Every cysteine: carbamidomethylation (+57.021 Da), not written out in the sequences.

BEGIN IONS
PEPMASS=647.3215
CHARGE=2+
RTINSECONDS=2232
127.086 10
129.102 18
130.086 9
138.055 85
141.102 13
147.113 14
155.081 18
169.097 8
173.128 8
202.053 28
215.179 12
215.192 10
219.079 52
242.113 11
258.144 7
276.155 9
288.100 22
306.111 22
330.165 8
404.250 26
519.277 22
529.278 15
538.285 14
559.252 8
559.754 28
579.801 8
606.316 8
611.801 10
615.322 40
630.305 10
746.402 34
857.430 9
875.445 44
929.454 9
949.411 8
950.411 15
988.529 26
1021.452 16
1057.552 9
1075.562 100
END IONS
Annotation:
ion	m/z
y1	147.113
y2	276.155
y3	404.250
y4	519.277
y6	746.402
y7	875.445
y8	988.529
y9	1075.562
y9++	538.285
y10++	611.801
b2	219.079
b3	306.111
y1-H2O	129.102
y1-NH3	130.086
y2-H2O	258.144
y5-NH3	630.305
y7-H2O	857.430
y9-H2O	1057.552
y9-H2O++	529.278
y10-CH4SO++	579.801
b2-CH4SO	155.081
b3-CH4SO	242.113
b3-H2O	288.100
prec-CH4SO++	615.322
internal SLE	330.165
Likeliest peptide: AM[+15.9949]SLEVQDKEK [0.99]
Formula: C53H92N14O21S | Error: +0.2 ppm | Share of listed intensity explained: 68% | Backbone bonds with an ion: 9 of 10 | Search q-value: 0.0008 | Measured neutral mass: 1292.628 Da

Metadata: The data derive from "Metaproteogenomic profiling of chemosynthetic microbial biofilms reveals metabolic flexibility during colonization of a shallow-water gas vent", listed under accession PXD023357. Conditions of this sample: organism: microbial mat metagenome (Epsilon- and Gammaproteobacteria); material: filamentous microbial biofilm; setting: shallow-water marine gas vent, about 3 m depth; extract: total protein, Laemmli buffer and urea, in-gel trypsin digest; method: label-free nanoLC-MS/MS, C18, Q Exactive HF, data-dependent acquisition. Proteolysis: trypsin.